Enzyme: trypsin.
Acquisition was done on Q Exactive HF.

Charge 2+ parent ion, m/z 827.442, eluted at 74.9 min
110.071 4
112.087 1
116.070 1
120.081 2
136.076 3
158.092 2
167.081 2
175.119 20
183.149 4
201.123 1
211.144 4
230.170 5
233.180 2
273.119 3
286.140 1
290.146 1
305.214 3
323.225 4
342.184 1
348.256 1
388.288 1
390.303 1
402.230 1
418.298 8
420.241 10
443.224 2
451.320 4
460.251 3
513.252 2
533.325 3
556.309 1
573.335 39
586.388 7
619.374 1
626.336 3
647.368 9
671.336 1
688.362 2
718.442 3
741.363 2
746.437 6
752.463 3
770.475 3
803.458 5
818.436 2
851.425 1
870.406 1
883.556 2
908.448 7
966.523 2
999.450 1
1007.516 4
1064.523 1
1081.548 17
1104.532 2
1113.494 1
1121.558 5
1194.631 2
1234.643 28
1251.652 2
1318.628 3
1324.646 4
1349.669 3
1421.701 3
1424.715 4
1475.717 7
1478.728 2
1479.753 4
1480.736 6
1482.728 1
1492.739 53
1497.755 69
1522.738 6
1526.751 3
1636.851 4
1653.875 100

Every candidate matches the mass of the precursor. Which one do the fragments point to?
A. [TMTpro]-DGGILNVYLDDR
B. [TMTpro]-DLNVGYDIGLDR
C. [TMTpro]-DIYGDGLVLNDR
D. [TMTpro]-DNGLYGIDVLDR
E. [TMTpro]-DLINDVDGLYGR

Choice B, [TMTpro]-DLNVGYDIGLDR. The b and y ion matches total 7 for A, 20 for B, 7 for C, 6 for D and 6 for E.

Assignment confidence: near certain
Ion assignments:
| m/z | ion |
|---|---|
| 175.119 | y1+ |
| 290.146 | y2+ |
| 460.251 | y4+ |
| 573.335 | y5+ |
| 688.362 | y6+ |
| 851.425 | y7+ |
| 908.448 | y8+ |
| 1007.516 | y9+ |
| 1121.558 | y10+ |
| 1234.643 | y11+ |
| 420.241 | b1+ |
| 533.325 | b2+ |
| 647.368 | b3+ |
| 746.437 | b4+ |
| 803.458 | b5+ |
| 966.523 | b6+ |
| 1081.548 | b7+ |
| 1194.631 | b8+ |
| 1251.652 | b9+ |
| 1479.753 | b11+ |
| 158.092 | y1-NH3+ |
| 273.119 | y2-NH3+ |
| 443.224 | y4-NH3+ |
| 556.309 | y5-NH3+ |
| 671.336 | y6-NH3+ |
| 1104.532 | y10-NH3+ |
| 1064.523 | b7-NH3+ |
| 619.374 | a3+ |
| 718.442 | a4+ |
| 818.436 | precursor-H2O++ |
| 1653.875 | precursor+ |
| 286.140 | DIG internal |
| 112.087 | immonium R-NH3 |
| 136.076 | immonium Y |
| 305.214 | intact tag |